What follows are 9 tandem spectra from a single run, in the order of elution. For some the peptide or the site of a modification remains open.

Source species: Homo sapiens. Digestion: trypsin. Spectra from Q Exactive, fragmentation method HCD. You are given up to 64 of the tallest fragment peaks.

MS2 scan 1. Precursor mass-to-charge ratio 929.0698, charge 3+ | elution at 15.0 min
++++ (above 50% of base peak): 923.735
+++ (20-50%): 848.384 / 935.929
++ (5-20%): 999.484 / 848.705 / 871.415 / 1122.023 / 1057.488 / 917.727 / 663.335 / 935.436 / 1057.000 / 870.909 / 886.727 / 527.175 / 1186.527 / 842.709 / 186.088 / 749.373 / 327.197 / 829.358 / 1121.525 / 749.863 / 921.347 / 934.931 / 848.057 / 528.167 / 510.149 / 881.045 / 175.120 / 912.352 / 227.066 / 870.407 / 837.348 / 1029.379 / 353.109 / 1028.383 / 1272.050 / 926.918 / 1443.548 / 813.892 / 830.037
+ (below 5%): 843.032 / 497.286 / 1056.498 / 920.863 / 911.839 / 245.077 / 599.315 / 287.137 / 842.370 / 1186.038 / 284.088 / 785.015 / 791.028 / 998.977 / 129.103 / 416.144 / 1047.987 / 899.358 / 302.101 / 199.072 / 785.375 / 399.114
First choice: EDGNEEDKENQGDETQGQQ[Deamidated]PPQRR (less likely); EDGNEEDKENQGDETQGQ[Deamidated]QPPQRR (less likely); EDGNEEDKENQGDETQ[Deamidated]GQQPPQRR (less likely)
Ions assigned, taking the likeliest candidate: 175.120 [y1] | 327.197 [y5++] | 663.335 [y11++] | 870.407 [y15++] | 934.931 [y16++] | 998.977 [y17++] | 1056.498 [y18++] | 245.077 [b2] | 302.101 [b3] | 416.144 [b4] | 1047.987 [y18-NH3++] | 227.066 [b2-H2O] | 284.088 [b3-H2O] | 399.114 [b4-NH3] | 527.175 [b5-H2O] | 1028.383 [b9-H2O] | 1029.379 [b9-NH3] | 870.909 [y15++ isotope] | 871.415 [y15++ 2nd isotope] | 935.436 [y16++ isotope] | 935.929 [y16++ 2nd isotope]

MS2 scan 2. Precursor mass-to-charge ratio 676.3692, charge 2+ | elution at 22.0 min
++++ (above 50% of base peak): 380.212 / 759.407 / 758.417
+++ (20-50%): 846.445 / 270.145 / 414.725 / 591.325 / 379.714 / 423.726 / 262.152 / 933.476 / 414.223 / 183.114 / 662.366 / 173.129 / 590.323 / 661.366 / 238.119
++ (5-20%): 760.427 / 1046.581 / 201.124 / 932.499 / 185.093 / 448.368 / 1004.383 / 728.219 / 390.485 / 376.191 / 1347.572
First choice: LSSSSKVRMEVK with an M+1 precursor (about even)
Ions assigned: 662.366 [y5] | 201.124 [b2] | 590.323 [b6] | 1046.581 [y9-NH3] | 183.114 [b2-H2O] | 270.145 [b3-H2O] | 414.725 [b8-NH3++] | 173.129 [a2] | 591.325 [b6 isotope]

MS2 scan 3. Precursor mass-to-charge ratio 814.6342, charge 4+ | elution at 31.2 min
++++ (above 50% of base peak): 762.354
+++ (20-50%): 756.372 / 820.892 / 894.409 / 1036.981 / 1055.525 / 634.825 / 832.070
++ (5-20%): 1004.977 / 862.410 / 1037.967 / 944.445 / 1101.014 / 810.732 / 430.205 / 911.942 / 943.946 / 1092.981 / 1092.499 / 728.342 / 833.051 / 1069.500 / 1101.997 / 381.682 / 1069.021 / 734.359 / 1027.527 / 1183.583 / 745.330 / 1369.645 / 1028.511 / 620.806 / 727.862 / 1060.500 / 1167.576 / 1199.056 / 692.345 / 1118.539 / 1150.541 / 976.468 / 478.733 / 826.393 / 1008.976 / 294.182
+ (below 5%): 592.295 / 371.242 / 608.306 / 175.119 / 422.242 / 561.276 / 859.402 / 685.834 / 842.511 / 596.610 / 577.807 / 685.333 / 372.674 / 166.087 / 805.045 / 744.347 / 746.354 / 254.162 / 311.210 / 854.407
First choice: RP[Oxidation]QYSNPPVQGEVM[Oxidation]EGADNQGAGEQGRPVR (more likely than not)
Ions assigned: 175.119 [y1] | 371.242 [y3] | 577.807 [y11++] | 634.825 [y12++] | 692.345 [y13++] | 727.862 [y14++] | 756.372 [y15++] | 820.892 [y16++] | 894.409 [y17++] | 596.610 [y17+++] | 943.946 [y18++] | 1036.981 [y20++] | 1101.014 [y21++] | 1150.541 [y22++] | 1199.056 [y23++] | 832.070 [y24+++] | 561.276 [b4] | 762.354 [b6] | 381.682 [b6++] | 859.402 [b7] | 430.205 [b7++] | 478.733 [b8++] | 1055.525 [b9] | 1183.583 [b10] | 592.295 [b10++] | 620.806 [b11++] | 1369.645 [b12] | 685.333 [b12++] | 862.410 [y17-CH4SO++] | 911.942 [y18-CH4SO++] | 1004.977 [y20-CH4SO++] | 1092.499 [y21-NH3++] | 1118.539 [y22-CH4SO++] | 744.347 [b6-H2O] | 745.330 [b6-NH3] | 372.674 [b6-H2O++] | 734.359 [a6] | 1027.527 [a9] | 254.162 [internal RP] | 294.182 [internal PPV] | 422.242 [internal PPVQ] | 608.306 [internal PPVQGE] | 685.834 [b12++ isotope] | 944.445 [y18++ isotope]

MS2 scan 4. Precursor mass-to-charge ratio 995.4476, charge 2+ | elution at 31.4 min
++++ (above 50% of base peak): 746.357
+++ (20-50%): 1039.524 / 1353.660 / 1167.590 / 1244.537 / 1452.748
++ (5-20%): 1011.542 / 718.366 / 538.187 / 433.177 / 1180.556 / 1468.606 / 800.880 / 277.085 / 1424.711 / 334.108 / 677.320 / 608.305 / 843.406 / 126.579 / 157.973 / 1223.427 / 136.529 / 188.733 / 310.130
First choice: RPQYSNPPVQGEVM[Oxidation]EGAD (highly likely)
Error: -4.6 ppm | Backbone bonds with an ion: 6 of 17 | Protein's organism: Homo sapiens
Ions assigned: 538.187 [y5] | 1244.537 [y12] | 746.357 [b6] | 843.406 [b7] | 1039.524 [b9] | 1167.590 [b10] | 1353.660 [b12] | 677.320 [b12++] | 1452.748 [b13] | 718.366 [a6] | 1011.542 [a9] | 277.085 [internal M[Oxidation]E] | 334.108 [internal M[Oxidation]EG] | 433.177 [internal GEVM[Oxidation]] | 608.305 [internal PPVQGE]

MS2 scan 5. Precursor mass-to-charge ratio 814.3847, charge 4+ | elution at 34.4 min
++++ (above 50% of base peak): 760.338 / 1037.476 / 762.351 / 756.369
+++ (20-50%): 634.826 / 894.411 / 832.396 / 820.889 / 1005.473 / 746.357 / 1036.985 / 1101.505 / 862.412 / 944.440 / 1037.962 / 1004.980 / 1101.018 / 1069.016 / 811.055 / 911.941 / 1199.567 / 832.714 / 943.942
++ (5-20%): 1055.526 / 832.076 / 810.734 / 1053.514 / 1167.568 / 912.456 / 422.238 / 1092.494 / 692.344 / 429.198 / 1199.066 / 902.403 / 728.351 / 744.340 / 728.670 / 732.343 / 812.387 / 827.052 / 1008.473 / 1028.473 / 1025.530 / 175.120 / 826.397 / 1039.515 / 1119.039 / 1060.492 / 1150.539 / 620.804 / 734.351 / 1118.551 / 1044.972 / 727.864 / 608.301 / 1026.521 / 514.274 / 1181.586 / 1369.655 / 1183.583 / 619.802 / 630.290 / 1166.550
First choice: unidentified

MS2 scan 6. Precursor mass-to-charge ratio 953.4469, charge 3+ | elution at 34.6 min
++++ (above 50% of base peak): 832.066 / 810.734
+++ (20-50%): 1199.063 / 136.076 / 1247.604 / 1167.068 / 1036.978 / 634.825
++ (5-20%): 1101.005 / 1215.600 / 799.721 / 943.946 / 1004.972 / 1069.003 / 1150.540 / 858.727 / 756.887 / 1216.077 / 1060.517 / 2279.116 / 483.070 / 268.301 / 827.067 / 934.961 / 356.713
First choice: YSNPPVQGEVM[Oxidation]EGADNQGAGEQGRPVR (highly likely)
Error: +4.9 ppm | Backbone bonds with an ion: 8 of 26 | Protein's organism: Homo sapiens
Ions assigned: 356.713 [y6++] | 634.825 [y12++] | 943.946 [y18++] | 1036.978 [y20++] | 1101.005 [y21++] | 1150.540 [y22++] | 1199.063 [y23++] | 1247.604 [y24++] | 832.066 [y24+++] | 1004.972 [y20-CH4SO++] | 1069.003 [y21-CH4SO++] | 1167.068 [y23-CH4SO++] | 1215.600 [y24-CH4SO++] | 136.076 [immonium Y]

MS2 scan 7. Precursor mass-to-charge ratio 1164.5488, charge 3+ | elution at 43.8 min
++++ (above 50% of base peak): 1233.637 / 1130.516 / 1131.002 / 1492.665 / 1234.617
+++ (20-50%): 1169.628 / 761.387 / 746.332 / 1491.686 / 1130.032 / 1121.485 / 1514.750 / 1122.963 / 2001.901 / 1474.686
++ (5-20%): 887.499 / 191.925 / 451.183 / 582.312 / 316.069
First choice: KPYVSLAQQM[Oxidation]APPSPSNSTPNSSSGSNGNDQLSK (about even)
Ions assigned: 761.387 [y7] | 1491.686 [y15] | 746.332 [y15++] | 1130.032 [y23++] | 887.499 [b8] | 1233.637 [b11] | 1514.750 [b14] | 1121.485 [y23-NH3++]

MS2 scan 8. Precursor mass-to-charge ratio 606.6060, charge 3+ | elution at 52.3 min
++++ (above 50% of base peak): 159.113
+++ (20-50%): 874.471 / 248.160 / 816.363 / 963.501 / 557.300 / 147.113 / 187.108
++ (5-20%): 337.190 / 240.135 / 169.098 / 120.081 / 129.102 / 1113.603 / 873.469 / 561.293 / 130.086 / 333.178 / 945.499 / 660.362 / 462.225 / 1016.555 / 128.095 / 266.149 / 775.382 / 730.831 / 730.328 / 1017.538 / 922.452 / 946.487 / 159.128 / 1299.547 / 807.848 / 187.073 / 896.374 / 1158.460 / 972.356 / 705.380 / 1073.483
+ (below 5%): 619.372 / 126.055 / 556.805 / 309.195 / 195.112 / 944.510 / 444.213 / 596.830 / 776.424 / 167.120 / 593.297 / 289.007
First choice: SVGDGETVEFDVVEGEK, carrying a sodium ion in place of a proton (+21.982 Da) at an undetermined site (highly likely)
Ions assigned: 147.113 [y1] | 333.178 [y3] | 462.225 [y4] | 561.293 [y5] | 660.362 [y6] | 775.382 [y7] | 922.452 [y8] | 1073.483 [y9] | 730.328 [y13++] | 816.363 [y15++] | 187.108 [b2] | 896.374 [b9] | 1158.460 [b11] | 129.102 [y1-H2O] | 130.086 [y1-NH3] | 444.213 [y4-H2O] | 807.848 [y15-NH3++] | 169.098 [b2-H2O] | 159.113 [a2] | 187.073 [internal GE] | 120.081 [immonium F] | 730.831 [y13++ isotope]

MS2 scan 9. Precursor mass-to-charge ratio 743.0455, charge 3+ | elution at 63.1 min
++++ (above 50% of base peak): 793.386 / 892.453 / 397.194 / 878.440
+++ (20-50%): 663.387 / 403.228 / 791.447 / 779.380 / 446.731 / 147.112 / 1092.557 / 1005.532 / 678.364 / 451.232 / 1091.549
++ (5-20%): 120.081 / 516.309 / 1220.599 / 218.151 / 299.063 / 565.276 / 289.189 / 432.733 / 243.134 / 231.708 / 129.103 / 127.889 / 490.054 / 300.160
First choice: TDSFSKLAREYTDLEVSHK with an M+1 precursor (more likely than not); EIGQHVAGWTEDEETRKLK with an M+1 precursor (less likely)
Ions assigned, taking the likeliest candidate: 147.112 [y1] | 300.160 [y5++] | 1091.549 [y9] | 1220.599 [y10] | 1005.532 [y17++] | 779.380 [b7] | 129.103 [y1-H2O] | 120.081 [immonium F] | 1092.557 [y9 isotope]